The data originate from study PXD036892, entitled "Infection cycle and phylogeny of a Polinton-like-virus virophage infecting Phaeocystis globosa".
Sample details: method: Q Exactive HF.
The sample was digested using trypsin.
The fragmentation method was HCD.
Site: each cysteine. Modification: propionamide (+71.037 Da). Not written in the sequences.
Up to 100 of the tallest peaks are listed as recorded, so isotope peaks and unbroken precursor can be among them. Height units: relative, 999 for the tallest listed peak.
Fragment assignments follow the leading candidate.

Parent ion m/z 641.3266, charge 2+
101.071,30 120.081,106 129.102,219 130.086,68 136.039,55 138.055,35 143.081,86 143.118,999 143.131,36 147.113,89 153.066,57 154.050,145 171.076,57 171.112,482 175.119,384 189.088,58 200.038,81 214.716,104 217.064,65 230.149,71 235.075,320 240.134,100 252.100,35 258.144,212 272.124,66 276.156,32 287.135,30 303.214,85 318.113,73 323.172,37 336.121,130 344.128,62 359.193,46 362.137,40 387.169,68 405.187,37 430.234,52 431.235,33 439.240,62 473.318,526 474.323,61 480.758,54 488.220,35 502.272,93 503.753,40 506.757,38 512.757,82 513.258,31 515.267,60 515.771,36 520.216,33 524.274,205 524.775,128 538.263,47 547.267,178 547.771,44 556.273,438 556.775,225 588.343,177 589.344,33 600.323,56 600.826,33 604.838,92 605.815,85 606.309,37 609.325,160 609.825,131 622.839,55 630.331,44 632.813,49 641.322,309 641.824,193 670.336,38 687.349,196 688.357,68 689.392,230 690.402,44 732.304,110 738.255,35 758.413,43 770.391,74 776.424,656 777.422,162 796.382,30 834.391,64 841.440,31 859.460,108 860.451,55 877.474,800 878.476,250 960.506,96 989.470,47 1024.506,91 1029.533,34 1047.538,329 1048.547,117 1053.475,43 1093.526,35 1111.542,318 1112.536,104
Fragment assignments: 143.118 -> a2; 171.076 -> int. TS-H2O; 171.112 -> b2; 175.119 -> y1; 189.088 -> int. TS; 217.064 -> int. SM(ox)-H2O; 230.149 -> a3; 235.075 -> int. SM(ox); 240.134 -> b3-H2O; 258.144 -> b3; 303.214 -> y2; 318.113 -> int. SM(ox)T-H2O; 336.121 -> int. SM(ox)T; 387.169 -> b4-H2O; 430.234 -> y8-H2O 2+; 439.240 -> y8 2+; 473.318 -> y4; 474.323 -> y4 M+1; 480.758 -> y9-CH4SO 2+; 488.220 -> b5-H2O; 503.753 -> y9-H2O 2+; 512.757 -> y9 2+; 513.258 -> y9 2+ M+1; 524.274 -> y10-CH4SO 2+; 524.775 -> y10-CH4SO 2+ M+1; 547.267 -> y10-H2O 2+; 547.771 -> y10-H2O 2+ M+1; 556.273 -> y10 2+; 556.775 -> y10 2+ M+1; 588.343 -> y5; 589.344 -> y5 M+1; 609.325 -> p-CH4SO 2+; 609.825 -> p-CH4SO 2+ M+1; 632.813 -> p-NH3 2+; 641.322 -> p 2+; 641.824 -> p 2+ M+1; 689.392 -> y6; 690.402 -> y6 M+1; 758.413 -> y7-H2O; 776.424 -> y7; 777.422 -> y7 M+1; 859.460 -> y8-H2O; 860.451 -> y8-NH3; 877.474 -> y8; 878.476 -> y8 M+1; 960.506 -> y9-CH4SO; 1024.506 -> y9; 1047.538 -> y10-CH4SO; 1048.547 -> y10-CH4SO M+1; 1093.526 -> y10-H2O; 1111.542 -> y10; 1112.536 -> y10 M+1
Top hit: AVSM(ox)TSTDGLKR
Confidence: very high, 99%
Mass error: -0.6 ppm
Matched intensity: 76%
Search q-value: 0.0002
Neutral mass: 1280.639 Da
Order not shown by the fragments: A1-V2, G9-L10